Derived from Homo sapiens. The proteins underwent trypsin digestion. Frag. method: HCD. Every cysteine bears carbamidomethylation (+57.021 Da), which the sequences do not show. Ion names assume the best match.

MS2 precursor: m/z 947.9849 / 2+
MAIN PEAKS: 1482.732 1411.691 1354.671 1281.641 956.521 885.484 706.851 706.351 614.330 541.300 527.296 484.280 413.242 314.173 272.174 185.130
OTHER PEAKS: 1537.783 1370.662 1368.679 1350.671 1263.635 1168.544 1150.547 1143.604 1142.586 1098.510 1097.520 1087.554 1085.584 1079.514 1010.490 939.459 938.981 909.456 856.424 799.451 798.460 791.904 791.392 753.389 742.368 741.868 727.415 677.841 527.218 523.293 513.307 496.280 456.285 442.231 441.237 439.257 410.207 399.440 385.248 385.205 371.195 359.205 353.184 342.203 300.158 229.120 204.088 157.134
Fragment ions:
* 614.33 = y6
* 527.30 = y5
* 314.17 = b3
* 1411.69 = y15
* 484.28 = b5
* 1354.67 = y14
* 413.24 = b4
* 272.17 = y2
* 541.30 = b6
* 185.13 = b2
* 956.52 = y10
* 1482.73 = y16
* 706.85 = y15^2+ M+1
* 706.35 = y15^2+
* 1281.64 = b14
* 885.48 = y9
* 742.37 = y16^2+ M+1
* 359.21 = y3
* 727.42 = y7
* 939.46 = b10
* 157.13 = a2
* 741.87 = y16^2+
* 456.29 = a5
* 798.46 = y8
* 1142.59 = y12
* 1368.68 = b15
* 677.84 = y14^2+
* 513.31 = a6
* 385.25 = a4
* 1010.49 = b11
* 1097.52 = b12
* 1168.54 = b13
* 1350.67 = b15-H2O
* 342.20 = int(LEV)
* 353.18 = int(PASP)
* 1150.55 = b13-H2O
* 1079.51 = b12-H2O
* 753.39 = b8
* 300.16 = int(EVA)
* 938.98 = p-H2O^2+
* 229.12 = int(EV)
* 1263.64 = b14-H2O
* 523.29 = b6-H2O
Interpretation: ALEVAGPDGQ(deam)ASAISPASPR 99%
Modified residues: deamidation on Q10; Calculated mass: 1893.9432 Da; Precursor mass error: +6.3 ppm; Explained intensity: 86%; Bond coverage: 14 of 19; Source protein: Break repair meiotic recombinase recruitment factor 1 (BRME1, Q0VDD7); Location: 353-372; Observed mass: 1893.955 Da; Order not fixed by the main ion series: A1-L2, P7-D8, G9-Q10, P16-A17, P19-R20